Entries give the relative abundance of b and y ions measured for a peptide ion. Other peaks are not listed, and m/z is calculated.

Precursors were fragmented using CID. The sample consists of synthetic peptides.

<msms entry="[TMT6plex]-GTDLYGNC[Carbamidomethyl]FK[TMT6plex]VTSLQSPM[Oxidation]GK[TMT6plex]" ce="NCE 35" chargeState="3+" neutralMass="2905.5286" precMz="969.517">
<peak_mz>503.266 677.385 764.417 779.414 807.921 857.455 907.979 950.478 951.495 1008.037 1064.568 1072.067 1115.583 1193.640 1202.642 1260.156</peak_mz>
<int>0.556 0.444 0.222 0.111 0.333 0.556 0.333 0.222 0.444 0.333 0.222 1.000 0.444 0.111 0.667 0.111</int>
<ion>"b_3" "y_4" "y_5" "b_5" "b_10++" "b_11++" "b_12++" "b_7" "b_13++" "b_14++" "y_15++" "b_15++" "b_16++" "y_9" "y_17++" "y_18++"</ion>
</msms>

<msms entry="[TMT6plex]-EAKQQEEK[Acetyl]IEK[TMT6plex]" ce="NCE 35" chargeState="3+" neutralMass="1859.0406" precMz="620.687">
<peak_mz>309.705 343.705 359.213 376.276 394.758 407.735 430.250 459.279 472.256 505.318 523.800 536.777 558.345 587.829 651.859 678.372 686.403 715.906 742.893 751.425 788.508 814.462 917.551 943.505 1046.593 1072.547</peak_mz>
<int>0.010 0.010 0.030 0.420 0.080 0.030 0.020 0.030 0.030 1.000 0.040 0.060 0.090 0.040 0.030 0.610 0.070 0.130 0.110 0.010 0.130 0.120 0.060 0.050 0.030 0.090</int>
<ion>"y_3++" "b_4++" "b_1" "y_1" "y_4++" "b_5++" "b_2" "y_5++" "b_6++" "y_2" "y_6++" "b_7++" "b_3" "y_7++" "y_8++" "b_9++" "b_4" "y_9++" "b_10++" "y_10++" "y_4" "b_5" "y_5" "b_6" "y_6" "b_7"</ion>
</msms>

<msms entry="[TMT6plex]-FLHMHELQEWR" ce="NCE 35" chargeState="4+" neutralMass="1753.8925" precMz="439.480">
<peak_mz>175.119 299.165 309.653 314.194 333.167 342.179 361.198 366.195 377.239 379.715 422.560 430.717 448.244 460.228 465.574 490.323 499.246 512.765 527.601 564.766 569.307 618.299 627.382 633.296 689.838 697.858 731.383 758.422</peak_mz>
<int>0.080 0.030 0.050 0.130 0.070 0.330 0.540 0.060 0.050 0.720 0.980 0.500 0.360 0.160 0.230 0.910 0.090 0.930 0.050 0.130 1.000 0.510 0.050 0.290 0.010 0.060 0.020 0.110</int>
<ion>"y_1" "b_5+++" "y_4++" "b_3++" "y_7+++" "b_6+++" "y_2" "y_5++" "b_1" "b_4++" "b_8+++" "y_6++" "b_5++" "y_10+++" "b_9+++" "b_2" "y_7++" "b_6++" "b_10+++" "y_8++" "b_7++" "y_4" "b_3" "y_9++" "y_10++" "b_9++" "y_5" "b_4"</ion>
</msms>

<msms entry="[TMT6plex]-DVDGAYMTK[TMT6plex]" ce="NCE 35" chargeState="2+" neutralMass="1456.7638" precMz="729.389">
<peak_mz>345.197 376.276 444.266 477.323 559.292 608.364 616.314 687.351 771.427 842.464 850.414 899.486 981.455 1014.513 1082.503 1113.581</peak_mz>
<int>0.170 0.090 0.080 0.130 0.860 0.140 0.070 0.150 0.160 0.060 0.120 1.000 0.110 0.180 0.050 0.150</int>
<ion>"b_1" "y_1" "b_2" "y_2" "b_3" "y_3" "b_4" "b_5" "y_4" "y_5" "b_6" "y_6" "b_7" "y_7" "b_8" "y_8"</ion>
</msms>

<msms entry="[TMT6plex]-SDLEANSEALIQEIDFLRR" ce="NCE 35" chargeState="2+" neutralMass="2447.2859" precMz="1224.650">
<peak_mz>432.229 545.313 591.373 674.356 687.399 706.399 745.393 795.436 819.484 859.436 887.976 946.468 948.526 952.497 1009.039 1066.553 1075.510 1076.585 1137.594 1146.548 1189.669 1259.632 1302.753 1372.716 1373.790 1500.774 1502.833 1589.865 1629.817 1703.907 1742.901 1774.945 1857.928</peak_mz>
<int>0.110 0.030 0.380 0.160 0.020 0.030 0.050 0.010 0.080 0.070 0.080 0.070 0.030 0.030 1.000 0.050 0.190 0.080 0.140 0.460 0.040 0.120 0.020 0.140 0.190 0.070 0.050 0.030 0.140 0.010 0.080 0.100 0.710</int>
<ion>"b_2" "b_3" "y_4" "b_4" "y_11++" "y_5" "b_5" "y_13++" "y_6" "b_6" "y_15++" "b_7" "y_7" "y_16++" "y_17++" "y_18++" "b_8" "y_8" "b_18++" "b_9" "y_9" "b_10" "y_10" "b_11" "y_11" "b_12" "y_12" "y_13" "b_13" "y_14" "b_14" "y_15" "b_15"</ion>
</msms>

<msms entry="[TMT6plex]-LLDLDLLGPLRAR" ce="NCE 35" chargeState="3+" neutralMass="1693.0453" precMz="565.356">
<peak_mz>175.119 246.156 306.701 335.211 343.254 391.753 448.295 456.338 505.809 515.341 571.365 612.394 619.864 669.415 676.406 684.449 724.956 760.474 782.500 799.476 912.560 1025.644</peak_mz>
<int>0.025 0.012 0.012 0.100 0.062 0.062 1.000 0.062 0.012 0.012 0.188 0.050 0.012 0.100 0.050 0.038 0.075 0.100 0.025 0.638 0.112 0.012</int>
<ion>"y_1" "y_2" "y_5++" "y_6++" "b_1" "y_7++" "y_8++" "b_2" "y_9++" "y_4" "b_3" "y_5" "y_11++" "y_6" "y_12++" "b_4" "b_11++" "b_12++" "y_7" "b_5" "b_6" "b_7"</ion>
</msms>

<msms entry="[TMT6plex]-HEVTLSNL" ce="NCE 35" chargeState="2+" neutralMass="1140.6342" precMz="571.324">
<peak_mz>246.145 333.177 348.698 367.229 405.240 446.261 448.756 496.272 505.777 547.309 595.340 646.377 696.388 775.420 809.472 896.504 1010.547</peak_mz>
<int>0.146 0.171 0.110 0.037 0.207 0.463 0.256 1.000 0.951 0.195 0.402 0.024 0.281 0.012 0.585 0.378 0.024</int>
<ion>"y_2" "y_3" "b_4++" "b_1" "b_5++" "y_4" "b_6++" "b_2" "b_7++" "y_5" "b_3" "y_6" "b_4" "y_7" "b_5" "b_6" "b_7"</ion>
</msms>

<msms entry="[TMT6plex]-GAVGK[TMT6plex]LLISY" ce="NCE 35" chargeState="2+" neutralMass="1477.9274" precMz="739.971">
<peak_mz>287.192 358.229 436.292 457.297 492.834 514.319 549.376 605.918 649.434 871.577 965.623 984.661 1022.645 1097.745 1121.713 1192.750</peak_mz>
<int>0.030 0.060 0.120 0.050 0.300 0.020 0.960 1.000 0.620 0.020 0.010 0.020 0.090 0.020 0.040 0.020</int>
<ion>"b_1" "b_2" "b_5++" "b_3" "b_6++" "b_4" "b_7++" "b_8++" "b_9++" "b_5" "y_6" "b_6" "y_7" "b_7" "y_8" "y_9"</ion>
</msms>